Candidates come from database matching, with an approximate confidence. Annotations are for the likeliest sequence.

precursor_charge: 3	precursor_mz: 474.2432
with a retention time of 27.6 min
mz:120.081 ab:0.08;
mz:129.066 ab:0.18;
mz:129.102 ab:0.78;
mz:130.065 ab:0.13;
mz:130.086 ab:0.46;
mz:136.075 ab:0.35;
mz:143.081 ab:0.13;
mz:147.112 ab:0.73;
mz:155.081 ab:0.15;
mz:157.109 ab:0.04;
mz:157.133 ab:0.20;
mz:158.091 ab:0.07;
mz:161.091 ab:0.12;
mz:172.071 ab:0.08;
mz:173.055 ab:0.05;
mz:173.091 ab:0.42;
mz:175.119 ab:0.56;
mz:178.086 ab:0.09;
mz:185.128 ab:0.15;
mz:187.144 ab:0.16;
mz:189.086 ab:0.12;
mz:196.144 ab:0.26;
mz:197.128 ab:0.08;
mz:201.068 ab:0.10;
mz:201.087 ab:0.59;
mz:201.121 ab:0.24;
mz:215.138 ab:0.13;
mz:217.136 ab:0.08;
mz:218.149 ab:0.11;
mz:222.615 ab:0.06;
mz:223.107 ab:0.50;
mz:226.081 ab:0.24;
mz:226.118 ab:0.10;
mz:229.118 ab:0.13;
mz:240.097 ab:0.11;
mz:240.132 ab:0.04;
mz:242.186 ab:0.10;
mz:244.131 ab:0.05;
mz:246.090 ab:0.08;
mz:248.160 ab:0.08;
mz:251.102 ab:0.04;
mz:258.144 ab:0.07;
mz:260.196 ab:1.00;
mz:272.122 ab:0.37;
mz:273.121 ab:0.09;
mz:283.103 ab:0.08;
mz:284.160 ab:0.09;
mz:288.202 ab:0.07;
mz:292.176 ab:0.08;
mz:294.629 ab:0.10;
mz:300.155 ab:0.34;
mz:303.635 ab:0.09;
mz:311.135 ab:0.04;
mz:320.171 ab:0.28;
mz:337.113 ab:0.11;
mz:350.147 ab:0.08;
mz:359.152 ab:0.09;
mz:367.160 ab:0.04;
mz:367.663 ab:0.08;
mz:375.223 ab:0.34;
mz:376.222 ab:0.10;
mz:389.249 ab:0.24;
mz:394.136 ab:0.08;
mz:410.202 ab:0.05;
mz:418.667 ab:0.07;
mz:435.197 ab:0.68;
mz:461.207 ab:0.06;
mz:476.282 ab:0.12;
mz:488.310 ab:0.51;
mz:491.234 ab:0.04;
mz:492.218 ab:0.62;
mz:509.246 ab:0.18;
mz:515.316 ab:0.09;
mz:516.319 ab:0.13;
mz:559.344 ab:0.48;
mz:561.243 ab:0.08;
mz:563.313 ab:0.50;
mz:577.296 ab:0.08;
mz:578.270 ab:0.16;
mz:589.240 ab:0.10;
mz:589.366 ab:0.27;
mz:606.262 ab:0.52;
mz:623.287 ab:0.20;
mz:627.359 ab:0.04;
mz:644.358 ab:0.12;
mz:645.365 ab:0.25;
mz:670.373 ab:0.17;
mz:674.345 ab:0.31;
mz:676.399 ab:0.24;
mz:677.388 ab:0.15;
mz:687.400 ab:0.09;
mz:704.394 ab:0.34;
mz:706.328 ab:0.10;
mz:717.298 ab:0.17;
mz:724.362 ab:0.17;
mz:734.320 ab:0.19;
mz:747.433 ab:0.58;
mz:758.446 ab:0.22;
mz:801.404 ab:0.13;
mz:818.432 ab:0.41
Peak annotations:
  147.112 y1 +K
  260.196 y2 +L
  375.223 y3 +D
  488.310 y4 +L
  559.344 y5 +A
  687.400 y6 +Q
  320.171 b2 +RY
  435.197 b3 +D
  492.218 b4 +G
  606.262 b5 +N
  303.635 b5^2
  734.320 b6 +Q
  367.663 b6^2
  129.102 y1-18
  130.086 y1-17
  242.186 y2-18
  670.373 y6-17
  589.240 b5-17
  294.629 b5-18^2
  717.298 b6-17
  359.152 b6-17^2
  292.176 a2
  578.270 a5
  706.328 a6
  300.155 int(ALD)
  136.075 Y immonium
Call: RYDGNQQALDLK
Chance of being right: 99%
Not ruled out: none found
PTMs: none
Mass error: -2.0 ppm
Backbone bonds with an ion: 10 of 11
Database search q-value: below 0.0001
Protein match: Nuclear RNA export factor 1 (Nxf1, Q99JX7)
Residues: 218-229
Organism: Mus musculus
Neutral mass: 1419.708 Da

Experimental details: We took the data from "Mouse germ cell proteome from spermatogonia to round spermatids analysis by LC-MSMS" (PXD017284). The analysed material came from Mus musculus. Experimental condition: material: male germ cells; time: round spermatids; fraction: fraction 1. Proteolysis: trypsin. The measurements used Q Exactive HF as the mass spectrometer and HCD for fragmentation.